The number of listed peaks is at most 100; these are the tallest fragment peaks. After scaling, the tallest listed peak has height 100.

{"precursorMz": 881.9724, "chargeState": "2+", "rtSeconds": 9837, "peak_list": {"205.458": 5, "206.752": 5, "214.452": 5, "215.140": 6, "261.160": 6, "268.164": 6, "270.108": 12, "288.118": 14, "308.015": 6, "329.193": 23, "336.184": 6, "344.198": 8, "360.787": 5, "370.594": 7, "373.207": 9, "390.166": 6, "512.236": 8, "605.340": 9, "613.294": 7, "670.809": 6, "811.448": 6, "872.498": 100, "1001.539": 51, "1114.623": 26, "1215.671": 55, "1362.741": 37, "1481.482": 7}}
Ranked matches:
1. EGTLFTIEPGIYLPGR (0.99)
Mods: none
Formula: C82H127N19O24
Mass error: +0.1 ppm
Explained intensity: 78%
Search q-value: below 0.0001
Protein: Aminopeptidase P (pepP, Q8KC18)
Taxon: Chlorobaculum tepidum
Residues the ladder does not order: E1-T3, P9-I11, Y12-L13, P14-R16
Fragment matches:
| m/z | ion |
|---|---|
| 872.498 | y8 |
| 1215.671 | y11 |
| 1001.539 | y9 |
| 1362.741 | y12 |
| 1114.623 | y10 |
| 329.193 | y3 |
| 288.118 | b3 |
| 270.108 | b3-H2O |
| 605.340 | y5 |
| 215.140 | int(TL) |
| 261.160 | int(LF) |
| 268.164 | int(PGI) |

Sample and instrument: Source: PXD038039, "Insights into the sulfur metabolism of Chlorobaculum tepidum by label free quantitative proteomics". Species sampled: Chlorobaculum tepidum TLS. Proteins were digested with trypsin. The data were collected using HCD fragmentation.